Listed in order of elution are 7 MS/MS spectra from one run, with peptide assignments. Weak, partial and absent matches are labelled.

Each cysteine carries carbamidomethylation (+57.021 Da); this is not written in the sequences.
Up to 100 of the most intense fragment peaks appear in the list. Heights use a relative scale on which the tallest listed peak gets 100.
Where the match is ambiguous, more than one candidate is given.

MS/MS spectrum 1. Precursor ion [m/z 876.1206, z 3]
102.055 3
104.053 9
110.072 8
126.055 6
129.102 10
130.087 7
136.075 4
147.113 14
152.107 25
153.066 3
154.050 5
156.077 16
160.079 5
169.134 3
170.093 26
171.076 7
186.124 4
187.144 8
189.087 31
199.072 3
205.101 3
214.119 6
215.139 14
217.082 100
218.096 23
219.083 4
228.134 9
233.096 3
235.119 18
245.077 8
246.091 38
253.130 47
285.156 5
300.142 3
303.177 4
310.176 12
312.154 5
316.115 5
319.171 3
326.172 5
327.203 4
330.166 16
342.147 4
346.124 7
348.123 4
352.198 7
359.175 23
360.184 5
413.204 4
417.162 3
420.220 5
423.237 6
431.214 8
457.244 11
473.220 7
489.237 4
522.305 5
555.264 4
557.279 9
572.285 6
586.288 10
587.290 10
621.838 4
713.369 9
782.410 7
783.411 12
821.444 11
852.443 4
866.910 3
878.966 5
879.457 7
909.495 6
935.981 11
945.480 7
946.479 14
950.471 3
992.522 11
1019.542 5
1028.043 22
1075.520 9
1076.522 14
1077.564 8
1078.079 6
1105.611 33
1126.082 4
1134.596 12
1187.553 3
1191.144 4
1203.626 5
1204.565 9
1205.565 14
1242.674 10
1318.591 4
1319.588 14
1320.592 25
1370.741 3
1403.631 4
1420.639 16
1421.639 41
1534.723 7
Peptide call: NMINVALNN(deam)GTLQHPVK(cr)GVHTGSR
Confidence: 0.90
Protein: Small ribosomal subunit protein uS5 (rpsE, P0A7W3); Order taken from the database: N1-M2, G10-L12, P15-V16, G18-V19, G22-R24
Peak labels: 319.171 (y3); 420.220 (y4); 557.279 (y5); 713.369 (y7); 909.495 (y8); 1105.611 (y10); 1242.674 (y11); 621.838 (y11++); 1370.741 (y12); 821.444 (y15++); 878.966 (y16++); 935.981 (y17++); 992.522 (y18++); 1028.043 (y19++); 1134.596 (y21++); 1191.144 (y22++); 246.091 (b2); 359.175 (b3); 473.220 (b4); 572.285 (b5); 1126.082 (y21-NH3++); 342.147 (b3-NH3); 555.264 (b5-NH3); 852.443 (b8-H2O); 218.096 (a2); 285.156 (int(NVA)); 327.203 (int(INV)); 104.053 (imm M); 110.072 (imm H)

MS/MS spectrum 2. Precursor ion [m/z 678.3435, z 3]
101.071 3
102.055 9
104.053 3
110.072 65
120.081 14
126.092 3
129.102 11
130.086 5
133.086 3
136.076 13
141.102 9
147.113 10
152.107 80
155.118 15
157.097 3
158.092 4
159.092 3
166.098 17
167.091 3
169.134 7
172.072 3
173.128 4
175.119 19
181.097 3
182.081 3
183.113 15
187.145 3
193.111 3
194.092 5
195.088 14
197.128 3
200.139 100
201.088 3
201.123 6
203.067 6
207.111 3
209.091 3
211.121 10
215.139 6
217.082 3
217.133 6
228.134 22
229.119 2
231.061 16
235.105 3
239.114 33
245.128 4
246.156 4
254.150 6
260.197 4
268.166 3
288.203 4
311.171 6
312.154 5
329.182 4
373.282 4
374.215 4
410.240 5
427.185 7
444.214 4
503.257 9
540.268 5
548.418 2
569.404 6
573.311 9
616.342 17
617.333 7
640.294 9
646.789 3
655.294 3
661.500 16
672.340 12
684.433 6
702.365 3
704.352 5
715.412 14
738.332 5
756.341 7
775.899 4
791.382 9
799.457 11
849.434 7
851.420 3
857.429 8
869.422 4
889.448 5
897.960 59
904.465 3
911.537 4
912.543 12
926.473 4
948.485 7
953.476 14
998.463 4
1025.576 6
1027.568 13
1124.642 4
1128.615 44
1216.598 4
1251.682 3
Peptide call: HTPFFK(ac)GYRPQFYFR
Confidence: 0.90
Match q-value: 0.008; Protein: Elongation factor Tu (tufA, P0A6N3); Order taken from the database: K6-G7, Y8-F14
Peak labels: 175.119 (y1); 702.365 (y10++); 775.899 (y11++); 849.434 (y12++); 897.960 (y13++); 948.485 (y14++); 239.114 (b2); 857.429 (b7); 158.092 (y1-NH3); 1216.598 (y9-NH3); 889.448 (y13-NH3++); 211.121 (a2); 672.340 (parent-H2O+++); 101.071 (imm Q); 110.072 (imm H); 120.081 (imm F); 126.092 (imm K(ac)-NH3); 136.076 (imm Y)

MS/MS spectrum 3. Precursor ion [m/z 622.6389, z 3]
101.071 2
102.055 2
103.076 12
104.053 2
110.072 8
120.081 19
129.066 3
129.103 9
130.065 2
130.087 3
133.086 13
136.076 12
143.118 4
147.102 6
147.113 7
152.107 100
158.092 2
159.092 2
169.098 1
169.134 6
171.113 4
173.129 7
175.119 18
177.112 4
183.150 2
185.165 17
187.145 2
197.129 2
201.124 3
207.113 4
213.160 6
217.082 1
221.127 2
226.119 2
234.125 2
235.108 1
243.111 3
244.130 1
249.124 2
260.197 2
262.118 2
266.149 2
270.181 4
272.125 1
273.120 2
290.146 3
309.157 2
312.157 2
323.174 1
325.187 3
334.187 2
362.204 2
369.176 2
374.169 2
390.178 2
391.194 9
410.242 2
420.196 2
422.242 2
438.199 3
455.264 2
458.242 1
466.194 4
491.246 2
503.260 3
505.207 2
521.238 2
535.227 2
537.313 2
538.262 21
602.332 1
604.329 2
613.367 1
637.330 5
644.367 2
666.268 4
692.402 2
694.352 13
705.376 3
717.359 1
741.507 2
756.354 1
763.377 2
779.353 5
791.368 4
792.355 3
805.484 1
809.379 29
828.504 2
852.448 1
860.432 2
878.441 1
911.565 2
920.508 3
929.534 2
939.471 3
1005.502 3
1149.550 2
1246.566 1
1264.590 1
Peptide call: VLGANFDGSK(cr)N(deam)GVFTDR
Confidence: 0.90
Protein: Catalase-peroxidase 1 (katG1, Q7A978); Order taken from the database: V1-L2, A4-N5, G8-S9
Peak labels: 175.119 (y1); 290.146 (y2); 391.194 (y3); 538.262 (y4); 637.330 (y5); 694.352 (y6); 809.379 (y7); 1005.502 (y8); 503.260 (y8++); 1149.550 (y10); 1264.590 (y11); 213.160 (b2); 270.181 (b3); 455.264 (b5); 602.332 (b6); 717.359 (b7); 158.092 (y1-NH3); 273.120 (y2-NH3); 374.169 (y3-NH3); 521.238 (y4-NH3); 791.368 (y7-H2O); 792.355 (y7-NH3); 1246.566 (y11-H2O); 185.165 (a2); 243.111 (int(GAN)); 272.125 (int(N(deam)GV)); 369.176 (int(K(cr)N(deam)G)); 390.178 (int(GANF)); 120.081 (imm F)

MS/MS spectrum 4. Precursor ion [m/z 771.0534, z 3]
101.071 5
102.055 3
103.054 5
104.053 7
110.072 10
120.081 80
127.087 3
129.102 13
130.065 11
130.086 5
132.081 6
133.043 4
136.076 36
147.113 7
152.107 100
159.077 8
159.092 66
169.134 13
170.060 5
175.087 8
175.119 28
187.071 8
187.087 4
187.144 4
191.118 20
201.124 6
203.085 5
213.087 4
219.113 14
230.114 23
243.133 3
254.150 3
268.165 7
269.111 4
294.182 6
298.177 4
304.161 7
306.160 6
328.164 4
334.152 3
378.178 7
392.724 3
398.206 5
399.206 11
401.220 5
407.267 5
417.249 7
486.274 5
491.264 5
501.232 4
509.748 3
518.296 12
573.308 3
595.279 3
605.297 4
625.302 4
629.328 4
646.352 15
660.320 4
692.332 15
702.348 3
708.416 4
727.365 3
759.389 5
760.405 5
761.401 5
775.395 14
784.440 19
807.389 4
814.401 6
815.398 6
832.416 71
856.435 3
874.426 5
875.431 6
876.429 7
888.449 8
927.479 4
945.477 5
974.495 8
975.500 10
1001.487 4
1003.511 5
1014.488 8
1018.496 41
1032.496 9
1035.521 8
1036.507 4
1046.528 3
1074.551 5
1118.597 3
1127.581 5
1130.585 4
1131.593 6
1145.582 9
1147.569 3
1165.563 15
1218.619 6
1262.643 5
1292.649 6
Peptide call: AFAK(cr)TDKDSLFWGEQTIER via the M+1 peak
Confidence: 0.75
Other contenders: AFAKTDK(cr)DSLFWGEQTIER via the M+1 peak, probability 0.15
Protein: Uncharacterized protein YccJ (yccJ, P0AB16)
Peak labels (top candidate): 175.119 (y1); 304.161 (y2); 417.249 (y3); 518.296 (y4); 646.352 (y5); 775.395 (y6); 832.416 (y7); 1018.496 (y8); 509.748 (y8++); 1165.563 (y9); 1046.528 (y17++); 219.113 (b2); 486.274 (b4); 702.348 (b6); 945.477 (b8); 1032.496 (b9); 1145.582 (b10); 1292.649 (b11); 629.328 (y5-NH3); 814.401 (y7-H2O); 815.398 (y7-NH3); 501.232 (y8-NH3++); 1147.569 (y9-H2O); 1014.488 (b9-H2O); 1127.581 (b10-H2O); 191.118 (a2); 159.077 (int(GE-CO)); 187.071 (int(GE)); 201.124 (int(SL)); 230.114 (int(QT)); 243.133 (int(IE)); 268.165 (int(AK(cr))); 298.177 (int(K(cr)T)); 101.071 (imm Q); 102.055 (imm E); 120.081 (imm F); 159.092 (imm W)

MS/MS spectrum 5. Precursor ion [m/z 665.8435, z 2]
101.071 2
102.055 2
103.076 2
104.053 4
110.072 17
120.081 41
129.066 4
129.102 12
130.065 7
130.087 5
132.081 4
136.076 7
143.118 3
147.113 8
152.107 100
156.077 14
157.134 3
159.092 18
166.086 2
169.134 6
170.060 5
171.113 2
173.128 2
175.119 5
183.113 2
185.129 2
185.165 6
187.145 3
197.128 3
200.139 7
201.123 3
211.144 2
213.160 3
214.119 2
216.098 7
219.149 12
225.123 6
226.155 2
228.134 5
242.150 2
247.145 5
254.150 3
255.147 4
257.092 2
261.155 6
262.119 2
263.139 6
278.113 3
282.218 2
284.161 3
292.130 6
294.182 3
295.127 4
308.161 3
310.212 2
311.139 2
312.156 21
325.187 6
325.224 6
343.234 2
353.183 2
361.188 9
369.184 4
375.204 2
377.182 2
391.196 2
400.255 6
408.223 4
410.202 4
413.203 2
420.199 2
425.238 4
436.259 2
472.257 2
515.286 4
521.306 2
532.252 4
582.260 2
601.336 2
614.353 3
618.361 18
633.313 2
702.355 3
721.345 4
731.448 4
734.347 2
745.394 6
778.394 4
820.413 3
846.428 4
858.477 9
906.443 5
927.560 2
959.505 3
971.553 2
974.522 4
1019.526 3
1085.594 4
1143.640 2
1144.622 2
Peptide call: DK(cr)LGFGIYNVH
Confidence: 0.75
Peak labels: 156.077 (y1); 255.147 (y2); 369.184 (y3); 532.252 (y4); 702.355 (y6); 906.443 (y8); 1019.526 (y9); 312.156 (b2); 425.238 (b3); 295.127 (b2-NH3); 284.161 (a2); 262.119 (int(GFG)); 375.204 (int(LGFG)); 377.182 (int(YNV)); 391.196 (int(IYN)); 110.072 (imm H); 120.081 (imm F); 136.076 (imm Y)

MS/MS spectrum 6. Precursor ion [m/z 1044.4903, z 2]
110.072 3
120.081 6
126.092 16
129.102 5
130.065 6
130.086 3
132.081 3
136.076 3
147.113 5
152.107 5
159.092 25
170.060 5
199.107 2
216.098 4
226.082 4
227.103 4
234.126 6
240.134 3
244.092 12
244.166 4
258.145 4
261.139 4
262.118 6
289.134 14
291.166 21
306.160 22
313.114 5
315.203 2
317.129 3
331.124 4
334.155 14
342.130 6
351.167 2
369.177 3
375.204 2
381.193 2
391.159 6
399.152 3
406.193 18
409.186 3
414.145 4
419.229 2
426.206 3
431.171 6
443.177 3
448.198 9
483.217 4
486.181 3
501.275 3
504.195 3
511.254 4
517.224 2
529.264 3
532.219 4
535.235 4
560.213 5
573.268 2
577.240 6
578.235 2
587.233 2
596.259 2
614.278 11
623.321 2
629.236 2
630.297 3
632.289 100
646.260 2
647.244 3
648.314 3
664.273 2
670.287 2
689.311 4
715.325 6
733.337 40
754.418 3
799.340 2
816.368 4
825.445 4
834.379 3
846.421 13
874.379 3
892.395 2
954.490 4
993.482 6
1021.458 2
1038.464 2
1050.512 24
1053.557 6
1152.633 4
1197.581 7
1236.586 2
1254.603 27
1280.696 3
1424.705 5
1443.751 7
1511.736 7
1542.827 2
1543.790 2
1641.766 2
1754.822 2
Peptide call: WFNESK(ac)GFGFITPEDGSK
Confidence: 0.90
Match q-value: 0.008; Protein: Cold shock-like protein CspE (cspE, P0A974); Order taken from the database: W1-F2, G16-S17
Peak labels: 147.113 (y1); 291.166 (y3); 406.193 (y4); 535.235 (y5); 632.289 (y6); 733.337 (y7); 846.421 (y8); 993.482 (y9); 1050.512 (y10); 1197.581 (y11); 1254.603 (y12); 1424.705 (y13); 1511.736 (y14); 1754.822 (y16); 334.155 (b2); 448.198 (b3); 577.240 (b4); 664.273 (b5); 834.379 (b6); 1038.464 (b8); 129.102 (y1-H2O); 130.086 (y1-NH3); 517.224 (y5-H2O); 614.278 (y6-H2O); 715.325 (y7-H2O); 1236.586 (y12-H2O); 431.171 (b3-NH3); 560.213 (b4-NH3); 646.260 (b5-H2O); 647.244 (b5-NH3); 816.368 (b6-H2O); 874.379 (b7-NH3); 306.160 (a2); 199.107 (int(TP)); 216.098 (int(NE-CO)); 226.082 (int(NE-H2O)); 227.103 (int(PE)); 240.134 (int(SK(ac)-H2O)); 244.092 (int(NE)); 258.145 (int(SK(ac))); 262.118 (int(FN)); 313.114 (int(NES-H2O)); 331.124 (int(NES)); 342.130 (int(PED)); 375.204 (int(K(ac)GF)); 391.159 (int(FNE)); 399.152 (int(PEDG)); 409.186 (int(GFGF)); 419.229 (int(GFIT)); 443.177 (int(TPED)); 486.181 (int(PEDGS)); 120.081 (imm F); 126.092 (imm K(ac)-NH3); 159.092 (imm W)

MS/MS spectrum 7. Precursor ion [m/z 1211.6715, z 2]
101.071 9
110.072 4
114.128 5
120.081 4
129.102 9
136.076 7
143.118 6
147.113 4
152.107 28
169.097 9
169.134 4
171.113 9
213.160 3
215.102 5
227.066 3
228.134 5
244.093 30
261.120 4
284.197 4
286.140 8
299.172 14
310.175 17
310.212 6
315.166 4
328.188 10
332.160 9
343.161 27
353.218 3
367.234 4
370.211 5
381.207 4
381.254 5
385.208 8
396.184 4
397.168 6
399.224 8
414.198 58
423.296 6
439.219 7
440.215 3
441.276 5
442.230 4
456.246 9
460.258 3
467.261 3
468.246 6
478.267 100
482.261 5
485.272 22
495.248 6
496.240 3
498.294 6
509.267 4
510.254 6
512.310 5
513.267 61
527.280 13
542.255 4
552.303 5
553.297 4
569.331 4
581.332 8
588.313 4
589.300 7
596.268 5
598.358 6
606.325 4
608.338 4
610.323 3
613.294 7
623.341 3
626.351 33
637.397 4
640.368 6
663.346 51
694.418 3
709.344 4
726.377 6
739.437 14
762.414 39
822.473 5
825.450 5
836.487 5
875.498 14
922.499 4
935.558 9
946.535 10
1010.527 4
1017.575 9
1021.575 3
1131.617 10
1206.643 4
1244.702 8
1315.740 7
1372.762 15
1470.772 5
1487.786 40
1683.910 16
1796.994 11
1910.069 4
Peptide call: AVQDVILK(cr)N(deam)GALNAAIVGQPAYK
Confidence: 0.90
Protein: Bifunctional aldehyde-alcohol dehydrogenase AdhE (adhE, P0A9Q8); Order taken from the database: A1-V2
Peak labels: 147.113 (y1); 310.175 (y2); 478.267 (y4); 606.325 (y5); 663.346 (y6); 762.414 (y7); 875.498 (y8); 946.535 (y9); 1017.575 (y10); 1131.617 (y11); 1244.702 (y12); 1315.740 (y13); 1372.762 (y14); 1487.786 (y15); 1683.910 (y16); 1796.994 (y17); 1910.069 (y18); 171.113 (b2); 299.172 (b3); 414.198 (b4); 513.267 (b5); 626.351 (b6); 739.437 (b7); 935.558 (b8); 1021.575 (b20++); 129.102 (y1-H2O); 460.258 (y4-H2O); 589.300 (y5-NH3); 1470.772 (y15-NH3); 396.184 (b4-H2O); 397.168 (b4-NH3); 496.240 (b5-NH3); 608.338 (b6-H2O); 143.118 (a2); 485.272 (a5); 598.358 (a6); 169.097 (int(PA)); 213.160 (int(VI)); 215.102 (int(DV)); 228.134 (int(VQ)); 244.093 (int(QD)); 284.197 (int(AIV)); 310.212 (int(LK(cr))); 328.188 (int(DVI)); 332.160 (int(PAY)); 343.161 (int(VQD)); 370.211 (int(ALNA)); 423.296 (int(ILK(cr))); 440.215 (int(K(cr)N(deam)GA)); 442.230 (int(VQDV)); 456.246 (int(QDVI)); 482.261 (int(LK(cr)N(deam)G)); 101.071 (imm Q); 136.076 (imm Y)

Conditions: The sample material stems from Escherichia coli. Whole-cell protein digested with trypsin; crotonyl-lysine peptides enriched with anti-crotonyl resin; nanoLC on a 15 cm C18 column with a 40 min gradient; NSI Q Exactive Plus MS/MS. The sample: material: whole-cell protein; genotype: wild type; extract: crotonyl-lysine peptide enrichment. The protease used was trypsin. Method used for fragmentation: HCD.